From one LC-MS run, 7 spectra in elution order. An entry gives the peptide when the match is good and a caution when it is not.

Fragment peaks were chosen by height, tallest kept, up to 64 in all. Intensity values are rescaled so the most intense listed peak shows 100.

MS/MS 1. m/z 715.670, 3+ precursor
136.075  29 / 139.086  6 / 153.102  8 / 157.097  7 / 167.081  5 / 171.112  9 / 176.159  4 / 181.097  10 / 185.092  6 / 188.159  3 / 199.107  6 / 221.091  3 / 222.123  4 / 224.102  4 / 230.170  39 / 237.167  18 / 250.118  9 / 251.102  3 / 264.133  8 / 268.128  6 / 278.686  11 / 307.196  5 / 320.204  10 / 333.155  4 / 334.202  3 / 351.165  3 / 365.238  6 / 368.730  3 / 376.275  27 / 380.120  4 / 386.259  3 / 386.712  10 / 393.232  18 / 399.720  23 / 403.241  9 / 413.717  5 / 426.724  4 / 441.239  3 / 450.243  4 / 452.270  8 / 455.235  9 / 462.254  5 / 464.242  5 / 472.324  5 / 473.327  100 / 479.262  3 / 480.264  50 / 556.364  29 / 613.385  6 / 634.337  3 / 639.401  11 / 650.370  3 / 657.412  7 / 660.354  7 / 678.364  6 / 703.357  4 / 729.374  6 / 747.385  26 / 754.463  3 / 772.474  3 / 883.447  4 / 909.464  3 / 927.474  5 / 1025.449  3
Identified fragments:
m/z 376.275: y1+ +K(tmt)
m/z 473.327: y2+ +P
m/z 237.167: y2++
m/z 426.724: y5++ +PTT(ph)
m/z 393.232: b1+ +(tmt)-Y
m/z 480.264: b2+ +S
m/z 678.364: b4+ +PT
m/z 556.364: y3-H3PO4+
m/z 278.686: y3-H3PO4++
m/z 657.412: y4-H3PO4+
m/z 754.463: y5-H3PO4+
m/z 462.254: b2-H2O+
m/z 660.354: b4-H2O+
m/z 747.385: b5-H3PO4+
m/z 1025.449: b7-H2O+
m/z 365.238: a1+
m/z 452.270: a2+
m/z 650.370: a4+
m/z 157.097: int. SP-CO
m/z 167.081: int. SP-H2O
m/z 171.112: int. PT-CO
m/z 181.097: int. PT-H2O
m/z 185.092: int. SP
m/z 199.107: int. PT
m/z 251.102: int. YS
m/z 380.120: int. PTT(ph)
m/z 136.075: imm Y
m/z 230.170: tag ion
Potential peptides: {"(tmt)-YSPTS(ph)PTYSPTT(ph)PK(tmt)": "80%", "(tmt)-YSPTSPTYS(ph)PTT(ph)PK(tmt)": "10%"}
The site of the modification is ambiguous.

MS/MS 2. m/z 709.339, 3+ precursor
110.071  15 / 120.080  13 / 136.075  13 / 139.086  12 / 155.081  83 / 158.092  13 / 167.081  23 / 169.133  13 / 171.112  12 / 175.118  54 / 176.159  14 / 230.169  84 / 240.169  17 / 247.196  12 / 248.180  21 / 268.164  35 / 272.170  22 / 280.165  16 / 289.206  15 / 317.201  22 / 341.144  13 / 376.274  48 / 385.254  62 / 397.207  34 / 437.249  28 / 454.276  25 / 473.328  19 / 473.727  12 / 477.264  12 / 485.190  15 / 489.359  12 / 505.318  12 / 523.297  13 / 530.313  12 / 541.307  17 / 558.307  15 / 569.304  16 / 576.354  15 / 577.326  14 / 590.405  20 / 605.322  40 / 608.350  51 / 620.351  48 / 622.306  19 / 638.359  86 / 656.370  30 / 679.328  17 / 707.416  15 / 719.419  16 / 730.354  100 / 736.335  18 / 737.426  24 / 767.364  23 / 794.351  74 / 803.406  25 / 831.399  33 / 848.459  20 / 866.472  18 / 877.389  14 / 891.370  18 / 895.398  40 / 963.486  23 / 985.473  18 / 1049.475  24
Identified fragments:
m/z 175.118: y1+ +R
m/z 385.254: y3+ +PL
m/z 736.335: y6+ +PSS(ph)
m/z 317.201: b1+ +(tmt)-S
m/z 622.306: b4+ +M(ox)GT
m/z 679.328: b5+ +G
m/z 794.351: b6+ +D
m/z 895.398: b7+ +T
m/z 1049.475: b9+ +PG
m/z 158.092: y1-NH3+
m/z 454.276: y4-H3PO4+
m/z 541.307: y5-H3PO4+
m/z 638.359: y6-H3PO4+
m/z 737.426: y7-H3PO4+
m/z 866.472: y8-H3PO4+
m/z 558.307: b4-CH4SO+
m/z 730.354: b6-CH4SO+
m/z 831.399: b7-CH4SO+
m/z 877.389: b7-H2O+
m/z 985.473: b9-CH4SO+
m/z 289.206: a1+
m/z 268.164: int. PGL
m/z 397.207: int. PGLE
m/z 230.169: tag ion
Potential peptides: {"(tmt)-SM(ox)GTGDTPGLEVPSS(ph)PLR": "95%"}

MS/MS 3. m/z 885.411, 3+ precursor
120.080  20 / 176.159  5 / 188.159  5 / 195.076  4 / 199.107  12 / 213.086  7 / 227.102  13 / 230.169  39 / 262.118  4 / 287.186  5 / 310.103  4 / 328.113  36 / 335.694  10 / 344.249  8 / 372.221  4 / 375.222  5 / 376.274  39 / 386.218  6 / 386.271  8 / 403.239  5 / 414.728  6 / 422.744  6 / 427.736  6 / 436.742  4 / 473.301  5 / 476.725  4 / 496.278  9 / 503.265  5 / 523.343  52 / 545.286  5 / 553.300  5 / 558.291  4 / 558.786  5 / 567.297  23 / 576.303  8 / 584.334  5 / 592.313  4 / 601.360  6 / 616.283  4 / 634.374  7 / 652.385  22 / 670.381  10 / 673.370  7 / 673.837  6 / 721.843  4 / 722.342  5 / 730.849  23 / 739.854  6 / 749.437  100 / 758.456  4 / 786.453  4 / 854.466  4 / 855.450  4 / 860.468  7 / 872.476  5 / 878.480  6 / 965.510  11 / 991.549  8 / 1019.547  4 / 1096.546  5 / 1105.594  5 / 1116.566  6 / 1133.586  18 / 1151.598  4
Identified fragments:
m/z 376.274: y1+ +K(tmt)
m/z 523.343: y2+ +F
m/z 652.385: y3+ +E
m/z 749.437: y4+ +P
m/z 375.222: y4++
m/z 878.480: y5+ +E
m/z 965.510: y6+ +S
m/z 1096.546: y7+ +M
m/z 386.271: b1+ +(tmt)-R
m/z 473.301: b2+ +S
m/z 601.360: b3+ +Q
m/z 616.283: b8++
m/z 634.374: y3-H2O+
m/z 860.468: y5-H2O+
m/z 584.334: b3-NH3+
m/z 670.381: b4-H3PO4+
m/z 335.694: b4-H3PO4++
m/z 386.218: b5-H3PO4++
m/z 872.476: b6-H3PO4+
m/z 436.742: b6-H3PO4++
m/z 476.725: b6-H2O++
m/z 1019.547: b7-H3PO4+
m/z 1133.586: b8-H3PO4+
m/z 567.297: b8-H3PO4++
m/z 730.849: b11-H3PO4++
m/z 199.107: int. EP-CO
m/z 213.086: int. PD
m/z 227.102: int. EP
m/z 262.118: int. FN
m/z 328.113: int. PDD
m/z 120.080: imm F
m/z 230.169: tag ion
Potential peptides: {"(tmt)-RSQS(ph)TTFNPDDMSEPEFK(tmt)": "95%"}

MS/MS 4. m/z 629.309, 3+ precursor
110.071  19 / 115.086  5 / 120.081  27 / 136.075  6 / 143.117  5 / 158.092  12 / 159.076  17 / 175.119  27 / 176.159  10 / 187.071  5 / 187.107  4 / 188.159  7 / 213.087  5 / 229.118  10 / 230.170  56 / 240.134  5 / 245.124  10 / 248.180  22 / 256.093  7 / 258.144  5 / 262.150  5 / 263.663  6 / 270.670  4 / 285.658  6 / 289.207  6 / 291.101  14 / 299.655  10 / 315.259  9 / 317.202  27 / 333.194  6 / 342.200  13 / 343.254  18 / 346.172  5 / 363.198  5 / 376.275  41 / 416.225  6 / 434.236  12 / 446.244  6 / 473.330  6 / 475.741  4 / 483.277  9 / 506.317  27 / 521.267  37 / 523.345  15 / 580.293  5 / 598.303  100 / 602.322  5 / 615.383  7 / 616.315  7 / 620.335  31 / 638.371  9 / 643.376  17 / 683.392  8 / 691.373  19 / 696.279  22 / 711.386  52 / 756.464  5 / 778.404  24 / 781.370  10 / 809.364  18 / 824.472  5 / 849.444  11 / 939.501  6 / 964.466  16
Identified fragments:
m/z 175.119: y1+ +R
m/z 262.150: y2+ +S
m/z 363.198: y3+ +T
m/z 434.236: y4+ +A
m/z 521.267: y5+ +S
m/z 620.335: y6+ +V
m/z 691.373: y7+ +A
m/z 778.404: y8+ +S
m/z 849.444: y9+ +A
m/z 964.466: y10+ +D
m/z 317.202: b1+ +(tmt)-S
m/z 696.279: b4+ +PS(ph)D
m/z 809.364: b5+ +L
m/z 158.092: y1-NH3+
m/z 245.124: y2-NH3+
m/z 346.172: y3-NH3+
m/z 416.225: y4-H2O+
m/z 602.322: y6-H2O+
m/z 483.277: b3-H3PO4+
m/z 598.303: b4-H3PO4+
m/z 711.386: b5-H3PO4+
m/z 824.472: b6-H3PO4+
m/z 939.501: b7-H3PO4+
m/z 289.207: a1+
m/z 781.370: a5+
m/z 159.076: int. AS
m/z 187.071: int. DA
m/z 187.107: int. VS
m/z 229.118: int. DL
m/z 240.134: int. SAV-H2O
m/z 258.144: int. SAV
m/z 342.200: int. DLL
m/z 230.170: tag ion
Potential peptides: {"(tmt)-SPS(ph)DLLDASAVSATSR": "95%"}

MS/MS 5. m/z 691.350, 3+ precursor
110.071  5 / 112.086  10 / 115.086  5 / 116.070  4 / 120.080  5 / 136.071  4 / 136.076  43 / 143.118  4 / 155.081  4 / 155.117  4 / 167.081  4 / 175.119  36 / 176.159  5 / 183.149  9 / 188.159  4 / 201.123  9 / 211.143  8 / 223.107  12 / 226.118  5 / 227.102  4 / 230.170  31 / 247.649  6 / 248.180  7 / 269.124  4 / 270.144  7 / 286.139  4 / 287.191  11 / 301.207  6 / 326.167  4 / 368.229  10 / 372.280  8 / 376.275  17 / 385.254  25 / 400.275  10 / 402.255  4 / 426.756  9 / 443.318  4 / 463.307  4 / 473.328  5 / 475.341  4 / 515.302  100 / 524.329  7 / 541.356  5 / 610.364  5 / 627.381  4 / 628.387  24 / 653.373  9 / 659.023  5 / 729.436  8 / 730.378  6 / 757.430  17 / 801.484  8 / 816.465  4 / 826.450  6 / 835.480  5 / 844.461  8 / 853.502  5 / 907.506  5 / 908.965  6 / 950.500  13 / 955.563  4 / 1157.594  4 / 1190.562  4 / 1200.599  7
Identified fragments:
m/z 175.119: y1+ +R
m/z 385.254: y3+ +PL
m/z 541.356: y4+ +R
m/z 287.191: b1+ +(tmt)-G
m/z 400.275: b2+ +L
m/z 515.302: b3+ +D
m/z 628.387: b4+ +I
m/z 757.430: b5+ +E
m/z 844.461: b6+ +S
m/z 368.229: y3-NH3+
m/z 524.329: y4-NH3+
m/z 653.373: y5-NH3+
m/z 426.756: y7-H3PO4++
m/z 730.378: y12-H3PO4++
m/z 826.450: b6-H2O+
m/z 372.280: a2+
m/z 729.436: a5+
m/z 816.465: a6+
m/z 183.149: int. PL-CO
m/z 211.143: int. PL
m/z 112.086: imm R-NH3
m/z 136.076: imm Y
m/z 230.170: tag ion
Potential peptides: {"(tmt)-GLDIESYDS(ph)LERPLR": "95%"}

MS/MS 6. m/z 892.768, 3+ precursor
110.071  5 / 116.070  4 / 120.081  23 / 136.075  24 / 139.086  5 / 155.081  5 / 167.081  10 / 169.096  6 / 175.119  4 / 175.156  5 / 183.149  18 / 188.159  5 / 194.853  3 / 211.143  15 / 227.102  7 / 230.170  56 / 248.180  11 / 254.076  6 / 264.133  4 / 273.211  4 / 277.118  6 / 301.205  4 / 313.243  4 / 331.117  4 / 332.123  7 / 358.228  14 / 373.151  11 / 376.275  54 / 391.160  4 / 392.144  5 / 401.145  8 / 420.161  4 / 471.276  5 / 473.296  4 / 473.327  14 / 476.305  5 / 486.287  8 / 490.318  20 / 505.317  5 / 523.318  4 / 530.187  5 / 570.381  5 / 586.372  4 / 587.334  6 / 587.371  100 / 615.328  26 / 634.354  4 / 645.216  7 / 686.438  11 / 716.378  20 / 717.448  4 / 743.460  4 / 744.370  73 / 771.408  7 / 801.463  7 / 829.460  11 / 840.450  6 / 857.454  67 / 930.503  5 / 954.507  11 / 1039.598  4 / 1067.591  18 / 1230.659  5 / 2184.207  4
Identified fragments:
m/z 376.275: y1+ +K(tmt)
m/z 490.318: y2+ +N
m/z 587.371: y3+ +P
m/z 686.438: y4+ +V
m/z 801.463: y5+ +D
m/z 930.503: y6+ +E
m/z 358.228: b1+ +(tmt)-Q
m/z 486.287: b2+ +Q
m/z 615.328: b3+ +E
m/z 744.370: b4+ +E
m/z 857.454: b5+ +L
m/z 954.507: b6+ +P
m/z 1067.591: b7+ +I
m/z 1230.659: b8+ +Y
m/z 473.296: y2-NH3+
m/z 587.334: a3+
m/z 716.378: a4+
m/z 829.460: a5+
m/z 1039.598: a7+
m/z 183.149: int. LP-CO
m/z 211.143: int. LP
m/z 277.118: int. FE
m/z 392.144: int. DFE
m/z 120.081: imm F
m/z 136.075: imm Y
m/z 230.170: tag ion
Potential peptides: {"(tmt)-QQEELPIYSS(ph)DFEDVPNK(tmt)": "50%", "(tmt)-QQEELPIYS(ph)SDFEDVPNK(tmt)": "40%", "(tmt)-QQEELPIY(ph)SSDFEDVPNK(tmt)": "5%"}
The site of the modification is ambiguous.

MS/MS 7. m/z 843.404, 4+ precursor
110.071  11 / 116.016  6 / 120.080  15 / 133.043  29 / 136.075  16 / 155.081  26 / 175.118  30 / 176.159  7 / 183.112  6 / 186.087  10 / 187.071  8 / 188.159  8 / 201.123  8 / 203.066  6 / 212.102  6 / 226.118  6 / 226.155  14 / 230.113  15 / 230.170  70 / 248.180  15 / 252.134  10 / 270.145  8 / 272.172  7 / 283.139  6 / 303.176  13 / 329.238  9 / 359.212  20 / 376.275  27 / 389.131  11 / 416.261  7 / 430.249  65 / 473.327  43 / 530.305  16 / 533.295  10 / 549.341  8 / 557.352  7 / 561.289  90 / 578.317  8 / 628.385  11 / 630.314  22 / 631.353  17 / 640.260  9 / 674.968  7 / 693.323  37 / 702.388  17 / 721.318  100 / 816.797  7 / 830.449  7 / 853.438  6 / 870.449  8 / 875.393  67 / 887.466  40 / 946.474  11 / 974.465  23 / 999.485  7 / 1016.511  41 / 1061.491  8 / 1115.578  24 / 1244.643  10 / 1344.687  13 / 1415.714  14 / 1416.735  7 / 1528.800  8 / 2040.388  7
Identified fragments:
m/z 175.118: y1+ +R
m/z 303.176: y2+ +Q
m/z 416.261: y3+ +L
m/z 530.305: y4+ +N
m/z 631.353: y5+ +T
m/z 702.388: y6+ +A
m/z 830.449: y7+ +Q
m/z 887.466: y8+ +G
m/z 1016.511: y9+ +E
m/z 1115.578: y10+ +V
m/z 1344.687: y12+ +TQ
m/z 1415.714: y13+ +A
m/z 1528.800: y14+ +L
m/z 359.212: b1+ +(tmt)-E
m/z 430.249: b2+ +A
m/z 561.289: b3+ +M
m/z 721.318: b4+ +C(cam)
m/z 875.393: b6+ +PG
m/z 974.465: b7+ +V
m/z 1061.491: b8+ +S
m/z 870.449: y8-NH3+
m/z 999.485: y9-NH3+
m/z 533.295: a3+
m/z 693.323: a4+
m/z 155.081: int. PG
m/z 183.112: int. SL-H2O
m/z 186.087: int. GQ
m/z 187.071: int. GE
m/z 201.123: int. SL
m/z 212.102: int. TQ-H2O
m/z 230.113: int. TQ
m/z 389.131: int. MC(cam)P
m/z 133.043: imm C(cam)
m/z 230.170: tag ion
Potential peptides: {"(tmt)-EAMC(cam)PGVSGEDS(ph)SLLLATQVEGQATNLQR": "45%", "(tmt)-EAMC(cam)PGVSGEDSS(ph)LLLATQVEGQATNLQR": "45%", "(tmt)-EAMC(cam)PGVS(ph)GEDSSLLLATQVEGQATNLQR": "10%"}
The site of the modification is ambiguous.

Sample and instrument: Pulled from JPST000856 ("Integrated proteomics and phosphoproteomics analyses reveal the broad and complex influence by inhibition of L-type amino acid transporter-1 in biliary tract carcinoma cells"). The sample derives from Homo sapiens. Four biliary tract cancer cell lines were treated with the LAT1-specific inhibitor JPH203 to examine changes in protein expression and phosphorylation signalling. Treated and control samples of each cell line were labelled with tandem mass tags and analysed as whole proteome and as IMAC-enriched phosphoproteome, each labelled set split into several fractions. Sample details: strain: KKU-213; material: biliary tract cancer cells; extract: IMAC phosphopeptide enrichment. Digestion enzyme: trypsin. Instrument of acquisition: Q Exactive.